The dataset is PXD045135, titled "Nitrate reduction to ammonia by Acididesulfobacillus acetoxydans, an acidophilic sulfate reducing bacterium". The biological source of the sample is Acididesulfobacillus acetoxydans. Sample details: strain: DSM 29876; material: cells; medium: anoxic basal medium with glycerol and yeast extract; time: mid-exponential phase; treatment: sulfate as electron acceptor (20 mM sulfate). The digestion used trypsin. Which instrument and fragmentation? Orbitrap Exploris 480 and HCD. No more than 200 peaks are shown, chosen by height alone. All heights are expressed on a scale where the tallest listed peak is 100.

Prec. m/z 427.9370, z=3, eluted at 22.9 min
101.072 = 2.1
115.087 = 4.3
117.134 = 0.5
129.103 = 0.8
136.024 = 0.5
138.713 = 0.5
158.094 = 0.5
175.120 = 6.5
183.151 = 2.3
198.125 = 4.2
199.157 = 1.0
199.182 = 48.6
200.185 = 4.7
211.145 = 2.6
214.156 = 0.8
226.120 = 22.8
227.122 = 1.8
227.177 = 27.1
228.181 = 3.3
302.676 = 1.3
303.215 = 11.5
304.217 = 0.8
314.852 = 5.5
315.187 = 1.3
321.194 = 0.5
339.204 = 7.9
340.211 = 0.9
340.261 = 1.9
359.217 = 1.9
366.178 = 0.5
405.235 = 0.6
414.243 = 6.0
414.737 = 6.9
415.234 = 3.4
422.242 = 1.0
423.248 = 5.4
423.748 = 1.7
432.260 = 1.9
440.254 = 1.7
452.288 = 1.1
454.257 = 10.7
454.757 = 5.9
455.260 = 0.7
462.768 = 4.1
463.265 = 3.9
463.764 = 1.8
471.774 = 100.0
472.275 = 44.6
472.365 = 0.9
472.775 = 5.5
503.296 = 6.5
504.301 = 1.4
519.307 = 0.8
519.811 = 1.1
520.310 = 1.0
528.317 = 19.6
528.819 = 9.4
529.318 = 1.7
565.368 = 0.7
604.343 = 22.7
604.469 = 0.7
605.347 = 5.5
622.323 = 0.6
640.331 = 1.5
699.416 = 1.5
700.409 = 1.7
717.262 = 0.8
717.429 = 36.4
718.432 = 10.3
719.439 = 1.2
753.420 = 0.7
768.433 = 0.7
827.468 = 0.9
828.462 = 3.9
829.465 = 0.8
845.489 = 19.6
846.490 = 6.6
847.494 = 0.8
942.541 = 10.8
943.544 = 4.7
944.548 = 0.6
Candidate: LIIPQLTAEKR - very high, 99%
Modified residues: none
Monoisotopic mass: 1280.7816 Da
Backbone bonds with an ion: 9 of 10
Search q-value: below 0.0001
Protein match: Ribosome-recycling factor (frr, A0A8S0WHA8)
Organism: Acididesulfobacillus acetoxydans
Order not shown by the fragments: none
Marked peaks:
mz,ion
101.072,imm. Q
158.094,y1-NH3
175.120,y1
183.151,int(IP-CO)
198.125,int(PQ-CO)
199.182,a2
200.185,a2 13C
211.145,int(IP)
226.120,int(PQ)
227.122,int(PQ) 13C
227.177,b2
228.181,b2 13C
302.676,y5 2+
303.215,y2
304.217,y2 13C
314.852,y8 3+
315.187,y8 3+ 13C
339.204,int(IPQ)
340.211,int(IPQ) 13C
340.261,b3
359.217,y6 2+
414.243,y3-H2O
414.737,y7-NH3 2+
423.248,y7 2+
423.748,y7 2+ 13C
432.260,y3
440.254,int(PQLT)
452.288,int(IIPQ)
462.768,y8-H2O 2+
463.265,y8-H2O 2+ 13C
463.764,y8-H2O 2+ 13C2
471.774,y8 2+
472.275,y8 2+ 13C
472.775,y8 2+ 13C2
503.296,y4
504.301,y4 13C
519.307,y9-H2O 2+
519.811,y9-H2O 2+ 13C
520.310,y9-H2O 2+ 13C2
528.317,y9 2+
528.819,y9 2+ 13C
529.318,y9 2+ 13C2
565.368,b5
604.343,y5
605.347,y5 13C
640.331,int(PQLTAE)
699.416,y6-H2O
700.409,y6-NH3
717.429,y6
718.432,y6 13C
719.439,y6 13C2
828.462,y7-NH3
829.465,y7-NH3 13C
845.489,y7
846.490,y7 13C
847.494,y7 13C2
942.541,y8
943.544,y8 13C
944.548,y8 13C2